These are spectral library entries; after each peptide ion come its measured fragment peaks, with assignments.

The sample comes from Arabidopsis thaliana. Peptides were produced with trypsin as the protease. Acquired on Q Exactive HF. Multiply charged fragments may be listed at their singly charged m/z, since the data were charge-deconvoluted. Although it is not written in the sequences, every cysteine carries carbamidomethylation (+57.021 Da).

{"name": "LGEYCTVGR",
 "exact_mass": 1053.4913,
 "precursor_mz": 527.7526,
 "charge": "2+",
 "mass_to_charge": [1379.664, 1315.662, 1053.489, 1035.497, 941.415, 923.406, 923.395, 884.393, 840.444, 824.470, 755.351, 737.353, 719.320, 634.330, 623.315, 592.287, 505.244, 495.753, 476.247, 442.696, 439.212, 435.228, 435.135, 432.256, 379.185, 350.133, 347.205, 331.209, 300.155, 296.647, 293.112, 272.160, 265.118, 261.157, 249.160, 247.108, 244.165, 235.074, 232.140, 230.114, 201.124, 201.087, 187.072, 186.123, 175.119, 173.129, 173.092, 171.113, 159.076, 155.082, 147.113, 143.118, 143.082, 136.076, 133.044, 130.087, 129.102, 120.081, 110.072, 102.055, 86.097, 84.081, 84.045, 83.731],
 "ab": [3, 3, 42, 10, 65, 5, 5, 20, 9, 3, 63, 10, 3, 2, 5, 51, 2, 5, 7, 2, 3, 2, 3, 29, 2, 4, 5, 12, 25, 5, 3, 4, 4, 5, 5, 5, 4, 2, 18, 7, 8, 5, 8, 10, 13, 9, 10, 42, 4, 4, 9, 11, 3, 21, 5, 2, 18, 6, 7, 20, 100, 9, 4, 3],
 "label": ["", "", "", "", "y(8)", "y(8)-H2O", "", "y(7)", "", "", "y(6)", "", "", "", "", "y(5)", "", "", "", "y(7) 2+", "", "", "", "y(4)", "", "internal GEY", "", "y(3)", "b(3)", "y(5) 2+", "internal EY", "a(3)", "internal EY-CO", "", "", "", "", "", "y(2)", "", "internal TV", "", "internal GE", "", "y(1)", "internal TV-CO", "", "b(2)", "internal GE-CO", "", "", "a(2)", "", "immonium Y", "immonium C(cam)", "", "", "", "", "immonium E", "immonium L/I", "", "immonium E-H2O", ""]}
Certainty: 99%

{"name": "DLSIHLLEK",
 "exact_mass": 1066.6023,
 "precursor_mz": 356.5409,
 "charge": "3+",
 "mass_to_charge": [1066.525, 1032.569, 968.471, 962.565, 950.458, 924.444, 906.434, 855.386, 849.480, 839.497, 811.362, 752.467, 693.390, 639.383, 614.292, 584.453, 564.350, 502.323, 493.278, 467.224, 451.266, 432.710, 389.239, 370.683, 364.233, 346.224, 339.230, 338.258, 338.182, 276.156, 259.139, 258.144, 251.150, 249.184, 240.134, 229.119, 227.176, 223.156, 217.134, 201.123, 199.180, 199.108, 185.164, 184.097, 183.113, 177.091, 175.119, 173.128, 171.113, 156.102, 147.113, 141.102, 136.076, 133.086, 130.086, 129.102, 128.070, 120.081, 110.072, 101.060, 89.060, 88.040, 86.097, 84.081],
 "ab": [18, 7, 13, 10, 4, 14, 3, 6, 4, 38, 6, 10, 3, 73, 14, 3, 3, 14, 5, 10, 8, 3, 11, 3, 4, 3, 14, 6, 12, 5, 6, 5, 10, 14, 4, 7, 5, 3, 6, 100, 3, 5, 4, 3, 9, 3, 5, 42, 3, 5, 16, 8, 3, 3, 12, 14, 3, 4, 12, 4, 3, 9, 51, 16],
 "label": ["", "", "", "", "", "", "", "", "", "y(7)", "", "y(6)", "", "y(5)", "", "", "", "y(4)", "internal HLLE", "", "internal LSIH", "", "y(3)", "", "internal IHL", "", "", "", "internal SIH", "y(2)", "", "y(2)-H2O", "internal IH", "", "", "b(2)", "internal LL", "internal IH-CO", "", "a(2)", "internal LL-CO", "", "", "", "", "", "", "", "", "", "y(1)", "", "", "", "y(1)-NH3", "y(1)-H2O", "", "", "immonium H", "", "", "a(1)", "immonium L/I", "immonium K-NH3"]}
Certainty: 99%